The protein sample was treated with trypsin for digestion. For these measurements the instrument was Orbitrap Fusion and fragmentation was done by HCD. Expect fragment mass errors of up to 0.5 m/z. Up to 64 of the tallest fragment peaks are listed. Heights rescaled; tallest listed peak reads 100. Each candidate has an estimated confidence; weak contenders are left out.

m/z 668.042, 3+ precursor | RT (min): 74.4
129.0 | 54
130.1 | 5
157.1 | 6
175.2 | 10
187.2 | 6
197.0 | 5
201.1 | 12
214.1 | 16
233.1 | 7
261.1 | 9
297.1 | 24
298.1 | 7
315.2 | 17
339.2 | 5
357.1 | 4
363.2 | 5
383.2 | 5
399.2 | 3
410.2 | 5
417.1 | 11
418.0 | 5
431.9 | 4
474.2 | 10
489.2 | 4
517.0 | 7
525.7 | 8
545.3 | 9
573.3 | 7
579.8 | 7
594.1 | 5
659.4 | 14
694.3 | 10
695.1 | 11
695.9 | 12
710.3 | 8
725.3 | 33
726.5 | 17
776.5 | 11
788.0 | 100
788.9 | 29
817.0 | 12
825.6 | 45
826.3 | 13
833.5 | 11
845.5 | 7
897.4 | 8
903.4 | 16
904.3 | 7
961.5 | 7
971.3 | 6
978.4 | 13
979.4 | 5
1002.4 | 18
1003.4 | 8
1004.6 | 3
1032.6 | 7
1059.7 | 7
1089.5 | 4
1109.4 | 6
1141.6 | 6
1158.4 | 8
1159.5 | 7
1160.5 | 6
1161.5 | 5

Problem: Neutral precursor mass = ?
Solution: 2001.104 Da [(m/z − 1.00728) × 3].

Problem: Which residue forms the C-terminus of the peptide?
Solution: R = arginine.

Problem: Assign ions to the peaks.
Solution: 175.2 is y1 | 201.1 is y3++ | 725.3 is y6 | 363.2 is y6++ | 431.9 is y7++ | 1032.6 is y9 | 517.0 is y9++ | 695.9 is y12++ | 825.6 is y14++ | 157.1 is y1-H2O | 383.2 is y3-H2O | 845.5 is y7-NH3 | 694.3 is b6-H2O | 726.5 is y6 13C

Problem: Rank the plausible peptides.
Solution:
1. [-17.0265]-QLKPYVEEGLHPQVIIR (confidence 99%)

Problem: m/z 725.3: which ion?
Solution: m/z: 725.3 | Ion: y6 | Description: the last 6 residues (PQVIIR), charge 1+

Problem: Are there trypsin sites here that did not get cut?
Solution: No missed cleavages.

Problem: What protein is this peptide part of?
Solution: T-complex protein 1 subunit eta (LOC495278, Q7ZYP8), residues 125 to 141 (shared; other genes: 1).